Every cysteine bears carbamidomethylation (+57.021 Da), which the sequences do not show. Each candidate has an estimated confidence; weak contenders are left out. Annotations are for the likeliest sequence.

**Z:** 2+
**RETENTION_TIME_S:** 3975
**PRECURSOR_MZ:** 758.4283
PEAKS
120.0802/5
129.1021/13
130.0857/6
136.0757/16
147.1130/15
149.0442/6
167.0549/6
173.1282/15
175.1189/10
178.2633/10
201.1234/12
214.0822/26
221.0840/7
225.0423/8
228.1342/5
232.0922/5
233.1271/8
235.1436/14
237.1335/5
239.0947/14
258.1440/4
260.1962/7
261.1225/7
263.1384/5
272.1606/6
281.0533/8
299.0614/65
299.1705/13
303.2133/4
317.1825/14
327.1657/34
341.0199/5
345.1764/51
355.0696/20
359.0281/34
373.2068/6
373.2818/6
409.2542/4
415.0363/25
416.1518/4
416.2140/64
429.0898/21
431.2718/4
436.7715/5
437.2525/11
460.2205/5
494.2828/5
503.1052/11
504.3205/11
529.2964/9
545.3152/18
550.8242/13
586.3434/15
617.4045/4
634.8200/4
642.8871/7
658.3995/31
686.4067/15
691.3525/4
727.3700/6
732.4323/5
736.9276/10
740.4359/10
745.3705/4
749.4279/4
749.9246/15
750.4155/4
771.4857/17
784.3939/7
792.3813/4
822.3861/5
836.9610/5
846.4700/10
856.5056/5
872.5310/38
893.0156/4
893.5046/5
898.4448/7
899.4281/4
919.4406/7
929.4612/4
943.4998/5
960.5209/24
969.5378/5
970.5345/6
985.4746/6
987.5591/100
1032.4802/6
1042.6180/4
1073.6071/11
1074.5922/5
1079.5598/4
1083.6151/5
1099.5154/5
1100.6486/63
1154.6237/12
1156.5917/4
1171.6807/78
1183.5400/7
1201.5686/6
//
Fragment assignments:
y1	175.1189
y2	303.2133
y3	431.2718
y4	545.3152
y5	658.3995
y6	771.4857
y7	872.5310
y7^2	436.7715
y8	987.5591
y8^2	494.2828
y9	1100.6486
y9^2	550.8242
y10	1171.6807
y10^2	586.3434
y11^2	642.8871
y12^2	686.4067
b2	232.0922
b3	345.1764
b4	416.2140
b5	529.2964
b7	745.3705
y8-H2O	969.5378
y8-NH3	970.5345
y9-NH3	1083.6151
b2-H2O	214.0822
b3-H2O	327.1657
a3	317.1825
precursor-H2O^2	749.4279
internal-SI-CO	173.1282
internal-SI	201.1234
internal-IN	228.1342
internal-SIA	272.1606
Best hit: (carb)-TSIAIDTIINQKR
Estimated probability: 90%
PTMs: carbamylation on the N-terminus | Chemical formula: C64H114N20O22 | Calculated monoisotopic mass: 1514.8417 Da | Mass error: +0.3 ppm | Protein match: ATP synthase F(1) complex subunit alpha, mitochondrial (Atp5f1a, Q03265) | Protein positions: 219-231 | Species: Mus musculus | Measured neutral mass: 1514.842 Da | Order taken from the database: none

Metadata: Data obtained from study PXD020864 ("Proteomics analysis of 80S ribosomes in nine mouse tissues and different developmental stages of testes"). This one is from Mus musculus. Recorded for this sample: material: kidney; time: adult; extract: 80S ribosome (monosome) proteins. Proteins were cut into peptides with trypsin. Which instrument and fragmentation? Orbitrap Fusion Lumos and HCD.